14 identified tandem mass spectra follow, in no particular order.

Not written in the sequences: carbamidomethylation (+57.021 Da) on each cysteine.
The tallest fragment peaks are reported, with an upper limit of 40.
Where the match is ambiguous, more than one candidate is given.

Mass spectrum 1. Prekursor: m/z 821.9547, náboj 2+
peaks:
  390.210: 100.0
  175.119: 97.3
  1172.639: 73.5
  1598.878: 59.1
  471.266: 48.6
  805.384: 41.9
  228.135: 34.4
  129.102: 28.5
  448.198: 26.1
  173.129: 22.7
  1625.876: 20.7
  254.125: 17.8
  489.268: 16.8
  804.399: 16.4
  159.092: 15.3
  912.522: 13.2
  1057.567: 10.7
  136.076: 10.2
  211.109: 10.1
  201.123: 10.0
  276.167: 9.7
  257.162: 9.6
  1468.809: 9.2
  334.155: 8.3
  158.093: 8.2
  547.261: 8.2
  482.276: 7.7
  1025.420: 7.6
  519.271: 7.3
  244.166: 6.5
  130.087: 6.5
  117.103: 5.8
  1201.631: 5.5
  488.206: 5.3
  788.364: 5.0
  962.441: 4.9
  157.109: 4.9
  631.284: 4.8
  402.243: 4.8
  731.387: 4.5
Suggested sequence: TVNRPYGGVLSGPAVR (confidence 0.90)
Calculated monoisotopic mass: 1641.8951 Da
Measured neutral mass: 1641.895 Da
Order not shown by the fragments: T1-V2, N3-R4, P5-Y6, G7-L10, S11-G12, P13-V15
Peaks accounted for:
* 136.076 = immonium Y
* 157.109 = y1-H2O
* 158.093 = y1-NH3
* 173.129 = a2
* 175.119 = y1
* 201.123 = b2
* 257.162 = y2-NH3
* 471.266 = b4
* 482.276 = y5-NH3
* 731.387 = b6
* 912.522 = y10
* 1057.567 = b10
* 1172.639 = y12
* 1201.631 = b12

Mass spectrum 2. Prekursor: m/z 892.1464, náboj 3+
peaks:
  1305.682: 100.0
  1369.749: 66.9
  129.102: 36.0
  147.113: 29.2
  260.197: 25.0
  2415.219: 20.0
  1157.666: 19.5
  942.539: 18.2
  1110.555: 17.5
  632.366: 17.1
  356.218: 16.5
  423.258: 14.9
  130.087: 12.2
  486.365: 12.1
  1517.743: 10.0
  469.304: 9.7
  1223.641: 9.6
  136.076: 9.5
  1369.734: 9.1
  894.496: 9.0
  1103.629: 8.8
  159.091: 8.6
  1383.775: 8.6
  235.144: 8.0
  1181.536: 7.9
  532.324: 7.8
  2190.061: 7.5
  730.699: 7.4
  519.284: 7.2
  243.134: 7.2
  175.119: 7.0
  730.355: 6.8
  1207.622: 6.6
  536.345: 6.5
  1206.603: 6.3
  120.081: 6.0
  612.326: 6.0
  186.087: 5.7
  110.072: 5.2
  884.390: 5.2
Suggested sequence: YVIRPYTPISDPDSKGHFDLLIK (confidence 0.90)
Calculated monoisotopic mass: 2673.4166 Da
Measured neutral mass: 2673.417 Da
Order not shown by the fragments: Y1-R4, P5-I9, S10-D11, P12-D13, S14-K15, G16-D19
Peaks accounted for:
* 110.072 = immonium H
* 120.081 = immonium F
* 129.102 = y1-H2O
* 130.087 = y1-NH3
* 136.076 = immonium Y
* 147.113 = y1
* 235.144 = a2
* 260.197 = y2
* 486.365 = y4
* 532.324 = b4
* 942.539 = y8
* 1103.629 = b9
* 1157.666 = y10
* 1305.682 = b11
* 1369.749 = y12
* 2415.219 = b21

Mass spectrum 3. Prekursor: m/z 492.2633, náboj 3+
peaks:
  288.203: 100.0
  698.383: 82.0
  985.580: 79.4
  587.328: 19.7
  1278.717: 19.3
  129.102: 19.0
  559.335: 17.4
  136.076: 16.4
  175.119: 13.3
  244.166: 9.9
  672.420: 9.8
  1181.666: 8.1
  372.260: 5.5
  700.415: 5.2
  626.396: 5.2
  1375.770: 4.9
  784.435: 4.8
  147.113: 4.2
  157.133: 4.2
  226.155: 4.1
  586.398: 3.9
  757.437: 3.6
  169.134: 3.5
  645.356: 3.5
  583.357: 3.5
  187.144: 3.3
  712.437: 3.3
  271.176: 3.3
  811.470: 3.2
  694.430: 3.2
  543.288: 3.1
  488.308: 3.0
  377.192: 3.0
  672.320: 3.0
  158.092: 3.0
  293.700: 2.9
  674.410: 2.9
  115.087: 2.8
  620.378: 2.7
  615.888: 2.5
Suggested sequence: RIDTGEESVLEVK (confidence 0.90)
Calculated monoisotopic mass: 1473.7675 Da
Measured neutral mass: 1473.768 Da
Order not shown by the fragments: R1-G5, S8-V9, L10-V12
Peaks accounted for:
* 129.102 = y1-H2O
* 147.113 = y1
* 488.308 = y4
* 543.288 = b5
* 674.410 = y6

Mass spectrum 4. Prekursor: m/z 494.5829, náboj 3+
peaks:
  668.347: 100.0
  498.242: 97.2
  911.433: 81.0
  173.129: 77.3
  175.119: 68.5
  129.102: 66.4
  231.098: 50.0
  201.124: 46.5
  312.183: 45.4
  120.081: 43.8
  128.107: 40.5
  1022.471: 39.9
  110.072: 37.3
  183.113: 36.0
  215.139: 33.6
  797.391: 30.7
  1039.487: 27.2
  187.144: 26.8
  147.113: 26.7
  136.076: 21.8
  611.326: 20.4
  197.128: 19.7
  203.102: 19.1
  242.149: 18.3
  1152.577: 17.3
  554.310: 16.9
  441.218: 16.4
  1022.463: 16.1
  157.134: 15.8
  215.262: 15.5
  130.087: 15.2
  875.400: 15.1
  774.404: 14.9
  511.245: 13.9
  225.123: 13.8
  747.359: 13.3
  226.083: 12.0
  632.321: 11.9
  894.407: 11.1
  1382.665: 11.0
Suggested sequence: VTEIQNEGLGEHR (confidence 0.99)
Calculated monoisotopic mass: 1480.7270 Da
Measured neutral mass: 1480.727 Da
Order not shown by the fragments: E11-H12
Peaks accounted for:
* 110.072 = immonium H
* 173.129 = a2
* 175.119 = y1
* 183.113 = b2-H2O
* 201.124 = b2
* 203.102 = int(TE-CO)
* 231.098 = int(TE)
* 242.149 = int(IQ)
* 441.218 = y3
* 498.242 = y4
* 511.245 = y9-H2O++
* 611.326 = y5
* 668.347 = y6
* 797.391 = y7
* 894.407 = y8-NH3
* 911.433 = y8
* 1022.463 = y9-NH3
* 1039.487 = y9
* 1152.577 = y10
* 1382.665 = y12

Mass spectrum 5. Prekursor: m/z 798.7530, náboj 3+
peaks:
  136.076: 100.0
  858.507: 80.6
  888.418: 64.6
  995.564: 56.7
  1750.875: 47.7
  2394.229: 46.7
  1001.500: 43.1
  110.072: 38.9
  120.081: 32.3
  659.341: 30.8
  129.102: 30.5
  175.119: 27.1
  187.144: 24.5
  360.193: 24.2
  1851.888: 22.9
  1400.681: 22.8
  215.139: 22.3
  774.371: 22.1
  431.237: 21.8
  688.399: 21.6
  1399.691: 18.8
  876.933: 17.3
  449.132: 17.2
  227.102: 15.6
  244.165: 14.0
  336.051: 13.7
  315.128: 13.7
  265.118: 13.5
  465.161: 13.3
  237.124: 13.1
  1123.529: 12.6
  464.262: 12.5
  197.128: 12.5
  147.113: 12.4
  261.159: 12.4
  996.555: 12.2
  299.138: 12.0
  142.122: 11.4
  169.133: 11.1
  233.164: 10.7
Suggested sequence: LEPRPQSDAEYLHGILESIAR (confidence 0.90)
Calculated monoisotopic mass: 2393.2339 Da
Measured neutral mass: 2393.237 Da
Order not shown by the fragments: L1-E10, Y11-L12, G14-I15, L16-A20
Peaks accounted for:
* 110.072 = immonium H
* 136.076 = immonium Y
* 175.119 = y1
* 215.139 = a2
* 688.399 = y6
* 858.507 = y8
* 995.564 = y9
* 1123.529 = b10
* 1399.691 = b12
* 2394.229 = prec

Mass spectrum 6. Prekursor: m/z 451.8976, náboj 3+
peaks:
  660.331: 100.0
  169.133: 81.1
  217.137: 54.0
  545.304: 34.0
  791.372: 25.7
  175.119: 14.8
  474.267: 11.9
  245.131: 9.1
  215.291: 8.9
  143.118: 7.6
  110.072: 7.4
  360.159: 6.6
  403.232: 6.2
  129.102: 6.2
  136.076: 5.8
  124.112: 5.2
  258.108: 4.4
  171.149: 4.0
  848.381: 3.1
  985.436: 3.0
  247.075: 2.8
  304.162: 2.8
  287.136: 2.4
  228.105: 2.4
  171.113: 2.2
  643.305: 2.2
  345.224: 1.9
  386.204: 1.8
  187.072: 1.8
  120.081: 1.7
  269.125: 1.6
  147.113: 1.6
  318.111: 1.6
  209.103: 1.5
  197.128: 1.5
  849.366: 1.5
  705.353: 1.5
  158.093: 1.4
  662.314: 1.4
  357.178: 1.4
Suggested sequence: AVVVHADSDDLGR (confidence 0.90)
Calculated monoisotopic mass: 1352.6684 Da
Measured neutral mass: 1352.671 Da
Order not shown by the fragments: A1-V2, A6-D7, S8-D10, L11-G12
Peaks accounted for:
* 110.072 = immonium H
* 143.118 = a2
* 158.093 = y1-NH3
* 171.113 = b2
* 175.119 = y1
* 345.224 = y3
* 662.314 = y6
* 848.381 = y8
* 985.436 = y9

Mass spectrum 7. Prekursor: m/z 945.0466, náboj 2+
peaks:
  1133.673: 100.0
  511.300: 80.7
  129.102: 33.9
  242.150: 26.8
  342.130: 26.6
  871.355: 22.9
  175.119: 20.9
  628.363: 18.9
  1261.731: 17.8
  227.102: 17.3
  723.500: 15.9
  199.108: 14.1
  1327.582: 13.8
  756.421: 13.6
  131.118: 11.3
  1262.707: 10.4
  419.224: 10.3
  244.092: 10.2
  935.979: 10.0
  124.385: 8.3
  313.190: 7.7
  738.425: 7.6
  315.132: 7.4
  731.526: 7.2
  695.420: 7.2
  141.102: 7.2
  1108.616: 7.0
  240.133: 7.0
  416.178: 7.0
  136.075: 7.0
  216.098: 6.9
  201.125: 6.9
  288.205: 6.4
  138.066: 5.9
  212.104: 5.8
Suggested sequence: KELTGVQPLVEALPPAAR (confidence 0.90)
Calculated monoisotopic mass: 1888.0782 Da
Measured neutral mass: 1888.079 Da
Order not shown by the fragments: K1-V6, P8-E11, A12-L13, P15-A17
Peaks accounted for:
* 175.119 = y1
* 240.133 = b2-H2O
* 511.300 = y5
* 628.363 = b6
* 695.420 = y7
* 738.425 = b14++
* 756.421 = b7
* 1133.673 = y11
* 1261.731 = y12

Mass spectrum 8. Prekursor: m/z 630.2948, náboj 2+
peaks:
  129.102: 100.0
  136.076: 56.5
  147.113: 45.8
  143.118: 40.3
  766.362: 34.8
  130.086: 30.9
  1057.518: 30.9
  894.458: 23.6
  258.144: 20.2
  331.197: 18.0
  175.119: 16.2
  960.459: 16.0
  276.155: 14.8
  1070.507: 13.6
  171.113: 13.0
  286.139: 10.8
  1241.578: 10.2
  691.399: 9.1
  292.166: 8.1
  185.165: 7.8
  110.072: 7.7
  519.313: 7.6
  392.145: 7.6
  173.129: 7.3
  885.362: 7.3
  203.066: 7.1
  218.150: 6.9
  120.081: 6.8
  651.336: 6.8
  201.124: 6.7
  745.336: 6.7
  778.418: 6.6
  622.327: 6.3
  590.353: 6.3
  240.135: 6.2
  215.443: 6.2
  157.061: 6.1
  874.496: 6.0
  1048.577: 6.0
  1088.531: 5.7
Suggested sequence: SDYKDEFVEK (confidence 0.99)
Calculated monoisotopic mass: 1258.5717 Da
Measured neutral mass: 1258.575 Da
Order not shown by the fragments: S1-D2, E6-F7
Peaks accounted for:
* 120.081 = immonium F
* 129.102 = y1-H2O
* 130.086 = y1-NH3
* 136.076 = immonium Y
* 147.113 = y1
* 203.066 = b2
* 258.144 = y2-H2O
* 276.155 = y2
* 292.166 = int(YK)
* 392.145 = int(DEF)
* 651.336 = y5
* 766.362 = y6
* 885.362 = b7
* 894.458 = y7
* 1057.518 = y8

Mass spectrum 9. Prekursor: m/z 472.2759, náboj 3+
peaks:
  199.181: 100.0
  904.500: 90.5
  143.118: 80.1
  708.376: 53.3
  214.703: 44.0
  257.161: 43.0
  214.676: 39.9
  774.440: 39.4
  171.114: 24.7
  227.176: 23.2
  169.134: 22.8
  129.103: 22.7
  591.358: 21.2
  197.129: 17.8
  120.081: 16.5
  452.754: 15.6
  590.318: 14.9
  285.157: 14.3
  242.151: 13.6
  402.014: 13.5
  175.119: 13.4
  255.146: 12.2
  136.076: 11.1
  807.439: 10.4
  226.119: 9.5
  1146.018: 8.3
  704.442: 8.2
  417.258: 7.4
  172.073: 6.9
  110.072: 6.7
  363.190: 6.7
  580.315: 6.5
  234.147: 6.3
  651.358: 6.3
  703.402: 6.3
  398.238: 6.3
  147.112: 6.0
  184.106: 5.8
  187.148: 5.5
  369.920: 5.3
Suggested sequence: IIGGGLPVGAYGGRK (confidence 0.99)
Calculated monoisotopic mass: 1413.8092 Da
Measured neutral mass: 1413.806 Da
Order not shown by the fragments: G12-R14
Peaks accounted for:
* 129.103 = y1-H2O
* 136.076 = immonium Y
* 147.112 = y1
* 172.073 = int(GGG)
* 199.181 = a2
* 227.176 = b2
* 285.157 = int(IGGG)
* 398.238 = b5
* 417.258 = y4
* 452.754 = y9++
* 580.315 = y5
* 651.358 = y6
* 708.376 = y7
* 807.439 = y8
* 904.500 = y9

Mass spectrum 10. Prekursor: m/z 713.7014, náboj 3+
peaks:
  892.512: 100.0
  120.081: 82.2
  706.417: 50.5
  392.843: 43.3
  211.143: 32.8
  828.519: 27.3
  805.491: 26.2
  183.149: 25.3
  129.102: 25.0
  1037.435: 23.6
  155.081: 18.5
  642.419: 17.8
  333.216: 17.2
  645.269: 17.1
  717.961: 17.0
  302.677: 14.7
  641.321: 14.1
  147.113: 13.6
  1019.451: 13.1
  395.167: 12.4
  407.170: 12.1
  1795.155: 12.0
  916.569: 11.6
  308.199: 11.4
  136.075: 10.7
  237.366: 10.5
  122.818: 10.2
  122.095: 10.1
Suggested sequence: KEEEEFSTGPLSVLM[Oxidation]LSVK (confidence 0.90)
Calculated monoisotopic mass: 2138.0817 Da
Measured neutral mass: 2138.082 Da
Order not shown by the fragments: K1-E5, F6-G9, P10-L11, L14-L16, S17-V18
Peaks accounted for:
* 120.081 = immonium F
* 129.102 = y1-H2O
* 147.113 = y1
* 155.081 = int(GP)
* 183.149 = int(PL-CO)
* 211.143 = int(PL)
* 333.216 = y3
* 642.419 = y6-CH4SO
* 645.269 = b5
* 706.417 = y6
* 805.491 = y7
* 828.519 = y8-CH4SO
* 892.512 = y8
* 1019.451 = b9-H2O
* 1037.435 = b9

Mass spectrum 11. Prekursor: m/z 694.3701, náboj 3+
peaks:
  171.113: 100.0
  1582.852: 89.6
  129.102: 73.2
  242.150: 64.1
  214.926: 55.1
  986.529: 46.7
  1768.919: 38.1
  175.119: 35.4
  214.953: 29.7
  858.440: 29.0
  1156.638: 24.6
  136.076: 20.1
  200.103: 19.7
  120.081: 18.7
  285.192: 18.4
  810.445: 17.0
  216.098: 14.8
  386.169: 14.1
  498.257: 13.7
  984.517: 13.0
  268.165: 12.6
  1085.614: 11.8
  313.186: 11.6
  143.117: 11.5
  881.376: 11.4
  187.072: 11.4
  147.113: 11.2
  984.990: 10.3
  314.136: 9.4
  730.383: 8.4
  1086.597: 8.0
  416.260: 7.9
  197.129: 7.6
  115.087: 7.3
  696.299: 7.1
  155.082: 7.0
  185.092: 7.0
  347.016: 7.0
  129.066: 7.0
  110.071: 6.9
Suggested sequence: IGAAGEPSELAVKQNAEGLAR (confidence 0.99)
Calculated monoisotopic mass: 2080.0913 Da
Measured neutral mass: 2080.088 Da
Order not shown by the fragments: G5-E6, P7-L10, N15-E17, G18-A20
Peaks accounted for:
* 129.066 = int(GA)
* 143.117 = a2
* 171.113 = b2
* 175.119 = y1
* 185.092 = int(PS)
* 187.072 = int(GE)
* 200.103 = int(GAA)
* 242.150 = b3
* 285.192 = a4
* 313.186 = b4
* 314.136 = int(EPS)
* 416.260 = y4
* 498.257 = int(PSELA)
* 730.383 = y7
* 858.440 = y8
* 984.517 = y20++
* 986.529 = y9
* 1085.614 = y10
* 1156.638 = y11
* 1582.852 = y15
* 1768.919 = y17

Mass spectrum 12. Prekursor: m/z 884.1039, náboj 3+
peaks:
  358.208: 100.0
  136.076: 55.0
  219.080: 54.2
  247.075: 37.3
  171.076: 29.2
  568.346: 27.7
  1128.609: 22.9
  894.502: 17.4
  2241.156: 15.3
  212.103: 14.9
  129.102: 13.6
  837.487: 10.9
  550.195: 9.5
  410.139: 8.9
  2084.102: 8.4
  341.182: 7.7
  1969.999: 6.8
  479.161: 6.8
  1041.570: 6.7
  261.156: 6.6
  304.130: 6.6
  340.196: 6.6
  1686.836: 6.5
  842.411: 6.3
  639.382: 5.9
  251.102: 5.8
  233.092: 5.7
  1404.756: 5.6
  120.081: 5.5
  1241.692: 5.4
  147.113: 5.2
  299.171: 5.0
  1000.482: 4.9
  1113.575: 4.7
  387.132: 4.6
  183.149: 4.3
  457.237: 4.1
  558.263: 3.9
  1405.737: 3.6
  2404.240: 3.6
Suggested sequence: DMYSALNAVSGHYISFGPTAPIPNK (confidence 0.99)
Calculated monoisotopic mass: 2649.2897 Da
Measured neutral mass: 2649.290 Da
Order not shown by the fragments: D1-M2, S4-L6, N7-H12, P18-T19, P21-I22
Peaks accounted for:
* 120.081 = immonium F
* 129.102 = y1-H2O
* 136.076 = immonium Y
* 147.113 = y1
* 212.103 = int(PN)
* 219.080 = a2
* 233.092 = int(YS-H2O)
* 247.075 = b2
* 251.102 = int(YS)
* 261.156 = y2
* 299.171 = int(ALN)
* 340.196 = y3-H2O
* 341.182 = y3-NH3
* 358.208 = y3
* 410.139 = b3
* 479.161 = b4-H2O
* 550.195 = b5-H2O
* 568.346 = y5
* 639.382 = y6
* 837.487 = y8
* 894.502 = y9
* 1041.570 = y10
* 1128.609 = y11
* 1241.692 = y12
* 1404.756 = y13
* 1969.999 = y19
* 2241.156 = y22
* 2404.240 = y23

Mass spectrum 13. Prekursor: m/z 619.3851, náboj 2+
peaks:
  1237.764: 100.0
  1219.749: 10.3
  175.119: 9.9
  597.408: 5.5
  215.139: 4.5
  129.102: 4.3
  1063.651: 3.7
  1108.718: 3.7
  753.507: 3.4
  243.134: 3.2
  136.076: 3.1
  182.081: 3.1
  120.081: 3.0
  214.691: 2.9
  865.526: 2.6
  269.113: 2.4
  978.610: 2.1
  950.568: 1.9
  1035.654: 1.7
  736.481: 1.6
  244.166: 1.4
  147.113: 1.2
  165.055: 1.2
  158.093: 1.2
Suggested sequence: ELLERPVLLR (confidence 0.99)
Calculated monoisotopic mass: 1236.7554 Da
Measured neutral mass: 1236.756 Da
Order not shown by the fragments: L3-E4, P6-L8
Peaks accounted for:
* 158.093 = y1-NH3
* 175.119 = y1
* 215.139 = a2
* 243.134 = b2
* 597.408 = y5
* 736.481 = y6-NH3
* 753.507 = y6
* 865.526 = y7-NH3
* 950.568 = b8
* 978.610 = y8-NH3
* 1035.654 = a9
* 1063.651 = b9
* 1108.718 = y9
* 1237.764 = prec

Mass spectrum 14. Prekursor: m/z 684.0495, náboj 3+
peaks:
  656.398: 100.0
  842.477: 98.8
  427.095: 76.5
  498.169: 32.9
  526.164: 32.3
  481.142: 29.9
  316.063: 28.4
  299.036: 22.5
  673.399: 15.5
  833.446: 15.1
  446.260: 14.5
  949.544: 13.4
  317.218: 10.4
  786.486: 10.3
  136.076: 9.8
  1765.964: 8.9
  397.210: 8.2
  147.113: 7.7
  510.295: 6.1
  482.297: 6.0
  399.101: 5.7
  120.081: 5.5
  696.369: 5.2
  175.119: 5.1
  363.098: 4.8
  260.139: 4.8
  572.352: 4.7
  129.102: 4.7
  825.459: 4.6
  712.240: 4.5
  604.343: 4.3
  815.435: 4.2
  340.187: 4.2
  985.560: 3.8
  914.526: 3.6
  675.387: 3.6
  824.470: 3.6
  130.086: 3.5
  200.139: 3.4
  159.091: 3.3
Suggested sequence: LFKDNTPSVVYITNLAVR (confidence 0.90)
Calculated monoisotopic mass: 2049.1259 Da
Measured neutral mass: 2049.127 Da
Order not shown by the fragments: L1-V10, N14-V17
Peaks accounted for:
* 120.081 = immonium F
* 136.076 = immonium Y
* 175.119 = y1
* 572.352 = y5
* 673.399 = y6
* 786.486 = y7
* 949.544 = y8

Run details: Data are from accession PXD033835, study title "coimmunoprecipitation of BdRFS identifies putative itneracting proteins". Taxon: Brachypodium distachyon. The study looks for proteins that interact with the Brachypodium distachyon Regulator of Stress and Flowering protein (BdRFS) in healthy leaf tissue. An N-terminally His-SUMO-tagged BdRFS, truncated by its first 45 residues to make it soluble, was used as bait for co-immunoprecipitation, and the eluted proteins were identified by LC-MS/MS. Proteins were cut into peptides with trypsin. MS used: Q Exactive HF. The peak lists were processed by MaxQuant, which moves fragments of known charge to their 1+ m/z.